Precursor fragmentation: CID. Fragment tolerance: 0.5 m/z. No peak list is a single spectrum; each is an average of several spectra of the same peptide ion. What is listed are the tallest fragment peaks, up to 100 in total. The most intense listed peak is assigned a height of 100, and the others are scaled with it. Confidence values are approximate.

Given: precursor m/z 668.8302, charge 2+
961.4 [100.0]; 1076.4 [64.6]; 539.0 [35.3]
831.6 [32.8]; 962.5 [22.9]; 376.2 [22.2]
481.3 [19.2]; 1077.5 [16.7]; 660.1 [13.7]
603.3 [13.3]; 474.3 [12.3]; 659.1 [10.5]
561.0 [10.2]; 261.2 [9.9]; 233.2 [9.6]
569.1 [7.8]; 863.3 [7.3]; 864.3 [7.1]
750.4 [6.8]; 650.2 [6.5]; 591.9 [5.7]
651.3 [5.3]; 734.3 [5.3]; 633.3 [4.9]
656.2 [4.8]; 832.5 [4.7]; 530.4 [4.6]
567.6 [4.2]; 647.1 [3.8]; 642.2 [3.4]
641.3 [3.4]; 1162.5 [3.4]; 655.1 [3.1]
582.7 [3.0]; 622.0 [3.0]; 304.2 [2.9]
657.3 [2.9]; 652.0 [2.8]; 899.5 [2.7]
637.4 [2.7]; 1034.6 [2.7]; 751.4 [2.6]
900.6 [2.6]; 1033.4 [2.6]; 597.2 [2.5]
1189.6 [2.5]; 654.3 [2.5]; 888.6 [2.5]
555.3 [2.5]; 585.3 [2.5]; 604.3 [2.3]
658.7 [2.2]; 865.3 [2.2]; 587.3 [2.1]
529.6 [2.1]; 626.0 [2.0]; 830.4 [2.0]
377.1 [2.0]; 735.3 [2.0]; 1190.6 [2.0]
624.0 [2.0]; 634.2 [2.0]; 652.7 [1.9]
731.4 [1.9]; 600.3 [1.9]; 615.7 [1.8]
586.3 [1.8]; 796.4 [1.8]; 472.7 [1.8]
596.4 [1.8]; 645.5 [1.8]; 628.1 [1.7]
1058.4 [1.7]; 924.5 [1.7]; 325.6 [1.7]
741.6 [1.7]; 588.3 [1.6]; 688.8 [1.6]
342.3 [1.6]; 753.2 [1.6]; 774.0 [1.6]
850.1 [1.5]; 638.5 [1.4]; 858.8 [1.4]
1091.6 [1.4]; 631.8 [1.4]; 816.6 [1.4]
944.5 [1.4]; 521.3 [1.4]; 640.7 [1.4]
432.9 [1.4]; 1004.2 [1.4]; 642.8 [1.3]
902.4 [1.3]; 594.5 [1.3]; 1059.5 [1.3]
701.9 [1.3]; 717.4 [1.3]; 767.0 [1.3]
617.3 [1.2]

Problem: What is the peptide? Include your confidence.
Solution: FLDPNFEGLER - 99%

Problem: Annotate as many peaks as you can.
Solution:
961.4  y8
1076.4  y9
539.0  y9(2+)
962.5  y8+i
376.2  b3
481.3  y8(2+)
1077.5  y9+i
660.1  prec-H2O(2+)
603.3  y5
474.3  y4
261.2  b2
233.2  a2
569.1  b5-H2O
863.3  b7
750.4  y6
734.3  b6
1162.5  b10
304.2  y2
751.4  y6+i
1033.4  b9
1189.6  y10
585.3  y5-H2O
604.3  y5+i
587.3  b5
377.1  b3+i
735.3  b6+i
1190.6  y10+i

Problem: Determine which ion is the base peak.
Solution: m/z 961.4, ion y8, the last 8 residues (PNFEGLER), charge 1+.

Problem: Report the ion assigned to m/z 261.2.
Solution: m/z 261.2 corresponds to b2, i.e. the first 2 residues (FL), charge 1+.

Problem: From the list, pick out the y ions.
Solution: y2, y4, y5, y6, y8, y9 and y10.